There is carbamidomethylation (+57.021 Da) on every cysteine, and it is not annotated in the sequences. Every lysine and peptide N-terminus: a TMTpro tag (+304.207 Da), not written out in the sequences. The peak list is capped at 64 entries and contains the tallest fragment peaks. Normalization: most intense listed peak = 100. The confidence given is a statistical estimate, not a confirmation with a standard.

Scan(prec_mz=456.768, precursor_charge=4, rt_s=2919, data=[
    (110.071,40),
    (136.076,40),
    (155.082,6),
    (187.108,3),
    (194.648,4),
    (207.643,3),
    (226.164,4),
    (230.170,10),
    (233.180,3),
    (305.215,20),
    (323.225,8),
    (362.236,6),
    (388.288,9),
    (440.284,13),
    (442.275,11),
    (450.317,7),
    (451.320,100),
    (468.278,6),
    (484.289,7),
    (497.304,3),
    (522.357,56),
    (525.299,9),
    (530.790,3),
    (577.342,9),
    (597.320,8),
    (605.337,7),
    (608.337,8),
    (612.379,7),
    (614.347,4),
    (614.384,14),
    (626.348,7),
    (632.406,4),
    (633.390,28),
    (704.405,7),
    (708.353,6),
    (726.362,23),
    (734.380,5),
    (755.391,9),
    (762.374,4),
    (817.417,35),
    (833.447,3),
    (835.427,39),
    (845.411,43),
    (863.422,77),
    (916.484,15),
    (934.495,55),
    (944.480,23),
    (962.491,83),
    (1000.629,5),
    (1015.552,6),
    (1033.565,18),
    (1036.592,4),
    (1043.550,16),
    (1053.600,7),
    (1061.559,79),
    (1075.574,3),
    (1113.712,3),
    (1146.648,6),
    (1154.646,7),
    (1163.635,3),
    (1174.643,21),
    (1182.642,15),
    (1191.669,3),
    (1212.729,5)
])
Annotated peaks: 110.071 (imm H), 136.076 (imm Y), 226.164 (y1++), 305.215 (tag ion), 440.284 (int(VVIQ)), 451.320 (y1), 522.357 (y2), 632.406 (y3-H2O), 633.390 (y3-NH3), 708.353 (b3-H2O), 726.362 (b3), 835.427 (a4), 845.411 (b4-H2O), 863.422 (b4), 934.495 (a5), 944.480 (b5-H2O), 962.491 (b5), 1033.565 (a6), 1043.550 (b6-H2O), 1061.559 (b6), 1146.648 (a7), 1174.643 (b7)
Suggested sequence: EEYHVVIQAK
Probability: 98%
Chemical formula: C71[13C]14H136N16[15N]4O23 | Bonds covered: 7 of 9 | Protein match: Cadherin 11 (Cdh11, F1MAH6) | Location: 230-239 | Species: Rattus norvegicus

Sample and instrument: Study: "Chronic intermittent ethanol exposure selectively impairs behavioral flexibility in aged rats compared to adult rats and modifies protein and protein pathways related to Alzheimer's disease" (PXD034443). Organism(s): Rattus norvegicus. The sample: material: hippocampus; time: young adult (8 weeks old at start); tmt mix: ethanol gavage and water gavage rats; fraction: 3. Digested with trypsin. Analysis was carried out on Q Exactive HF.